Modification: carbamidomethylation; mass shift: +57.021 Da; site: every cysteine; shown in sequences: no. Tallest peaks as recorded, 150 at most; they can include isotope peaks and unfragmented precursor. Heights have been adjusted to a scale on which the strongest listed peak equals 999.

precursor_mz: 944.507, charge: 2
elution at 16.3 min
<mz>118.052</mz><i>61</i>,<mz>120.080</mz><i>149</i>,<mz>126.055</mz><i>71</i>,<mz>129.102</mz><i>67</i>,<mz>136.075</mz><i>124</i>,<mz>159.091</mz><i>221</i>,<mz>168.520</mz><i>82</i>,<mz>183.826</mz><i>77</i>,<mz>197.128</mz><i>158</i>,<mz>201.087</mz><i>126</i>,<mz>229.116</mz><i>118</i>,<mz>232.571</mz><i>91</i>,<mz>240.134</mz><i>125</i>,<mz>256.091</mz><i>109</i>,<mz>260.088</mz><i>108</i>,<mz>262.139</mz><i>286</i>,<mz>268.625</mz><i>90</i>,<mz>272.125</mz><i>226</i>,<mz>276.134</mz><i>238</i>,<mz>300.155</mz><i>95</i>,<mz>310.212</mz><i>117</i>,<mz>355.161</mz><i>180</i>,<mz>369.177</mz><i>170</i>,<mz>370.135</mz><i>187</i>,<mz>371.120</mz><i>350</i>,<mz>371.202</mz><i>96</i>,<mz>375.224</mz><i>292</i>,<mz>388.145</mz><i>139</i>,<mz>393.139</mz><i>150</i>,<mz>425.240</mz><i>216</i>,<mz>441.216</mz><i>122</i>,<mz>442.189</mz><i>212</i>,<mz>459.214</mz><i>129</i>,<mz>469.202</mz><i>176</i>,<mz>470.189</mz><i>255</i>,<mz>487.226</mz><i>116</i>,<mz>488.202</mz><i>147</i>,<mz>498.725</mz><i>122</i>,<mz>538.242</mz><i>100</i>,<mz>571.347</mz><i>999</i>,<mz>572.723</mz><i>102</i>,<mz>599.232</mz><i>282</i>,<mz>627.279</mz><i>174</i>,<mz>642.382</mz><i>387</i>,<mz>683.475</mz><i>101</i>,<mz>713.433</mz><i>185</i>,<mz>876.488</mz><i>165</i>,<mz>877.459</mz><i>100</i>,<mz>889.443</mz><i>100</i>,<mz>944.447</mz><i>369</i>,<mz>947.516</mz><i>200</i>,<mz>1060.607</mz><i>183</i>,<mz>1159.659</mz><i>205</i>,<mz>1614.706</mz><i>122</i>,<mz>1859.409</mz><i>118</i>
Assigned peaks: 129.102 is y(1)-H2O, 136.075 is immonium Y, 197.128 is internal PV, 229.116 is internal VE, 240.134 is internal AAP, 256.091 is b(3)-NH3, 260.088 is internal SGD, 262.139 is y(2), 272.125 is internal GDV, 310.212 is internal PVL, 370.135 is b(4)-H2O, 371.120 is b(4)-NH3, 375.224 is y(3), 388.145 is b(4), 425.240 is internal PVLD, 469.202 is b(5)-H2O, 470.189 is b(5)-NH3, 571.347 is y(5), 599.232 is b(6)-NH3, 642.382 is y(6), 713.433 is y(7), 876.488 is y(8), 947.516 is y(9), 1060.607 is y(10), 1159.659 is y(11)
Call: QSGDVELVLAYAAPVLDK, secure
Theoretical neutral mass: 1886.9989 Da; Share of listed intensity explained: 58%; Backbone bonds with an ion: 10 of 17; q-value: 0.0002; Measured neutral mass: 1886.999 Da; Order not shown by the fragments: Q1-D4, V5-L7, P14-V15, D17-K18

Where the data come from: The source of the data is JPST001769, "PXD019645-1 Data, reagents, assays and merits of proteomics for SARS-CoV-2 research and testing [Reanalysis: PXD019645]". The protease used was trypsin. The measurements were made on Orbitrap Fusion Lumos.